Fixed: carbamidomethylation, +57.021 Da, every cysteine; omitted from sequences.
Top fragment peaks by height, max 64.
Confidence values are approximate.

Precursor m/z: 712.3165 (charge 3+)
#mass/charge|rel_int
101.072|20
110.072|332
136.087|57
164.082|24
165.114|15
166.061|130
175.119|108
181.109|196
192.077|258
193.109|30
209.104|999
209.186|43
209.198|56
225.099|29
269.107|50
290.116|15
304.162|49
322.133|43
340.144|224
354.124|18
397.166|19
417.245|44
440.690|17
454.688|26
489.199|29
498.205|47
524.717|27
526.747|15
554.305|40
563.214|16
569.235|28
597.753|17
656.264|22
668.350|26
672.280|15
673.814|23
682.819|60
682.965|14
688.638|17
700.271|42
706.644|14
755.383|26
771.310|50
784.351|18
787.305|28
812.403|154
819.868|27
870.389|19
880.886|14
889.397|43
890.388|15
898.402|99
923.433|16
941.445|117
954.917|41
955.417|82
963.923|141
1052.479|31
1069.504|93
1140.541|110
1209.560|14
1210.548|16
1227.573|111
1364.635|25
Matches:
  AHMGTASDHSAQEGSNHLER, very strong, 99%
Theoretical neutral mass: 2133.9246 Da
Backbone bonds with an ion: 16 of 19
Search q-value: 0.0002
Assigned peaks:
175.119: y1
304.162: y2
417.245: y3
554.305: y4
668.350: y5
755.383: y6
812.403: y7
941.445: y8
1069.504: y9
1140.541: y10
1227.573: y11
1364.635: y12
682.819: y12++
898.402: y17++
963.923: y18++
688.638: y19+++
209.104: b2
340.144: b3
397.166: b4
771.310: b8
454.688: b9++
597.753: b12++
923.433: y8-H2O
1052.479: y9-NH3
526.747: y9-NH3++
1209.560: y11-H2O
1210.548: y11-NH3
673.814: y12-H2O++
889.397: y17-H2O++
954.917: y18-H2O++
955.417: y18-NH3++
322.133: b3-H2O
489.199: b10-H2O++
524.717: b11-H2O++
181.109: a2
706.644: parent-NH3+++
225.099: int(HS)
269.107: int(HM)
290.116: int(MGT)
101.072: imm. Q
110.072: imm. H

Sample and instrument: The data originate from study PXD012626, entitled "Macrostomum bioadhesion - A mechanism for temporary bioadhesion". Sample species: Macrostomum lignano. Digestion protease: trypsin. Instrument and fragmentation method: Q Exactive, HCD.